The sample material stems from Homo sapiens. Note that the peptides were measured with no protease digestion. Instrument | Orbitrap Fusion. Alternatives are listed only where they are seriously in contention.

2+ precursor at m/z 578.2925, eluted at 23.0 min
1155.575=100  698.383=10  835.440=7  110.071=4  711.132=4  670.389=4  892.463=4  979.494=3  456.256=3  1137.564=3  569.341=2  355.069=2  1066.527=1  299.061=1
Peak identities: 456.256 b4; 569.341 b5; 698.383 b6; 835.440 b7; 892.463 b8; 979.494 b9; 1066.527 b10; 670.389 a6; 1155.575 prec; 110.071 imm(H)
Suggested sequence: RVAELEHGSSA
ID confidence: very high
Chemical formula: C47H78N16O18
Calculated mass: 1154.5680 Da
Intensity explained: 93%
Cleavages seen: 7 of 10
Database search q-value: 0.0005
Source protein: Neuronal pentraxin receptor (NPTXR, O95502)
Protein's organism: Homo sapiens
Precursor neutral mass: 1154.570 Da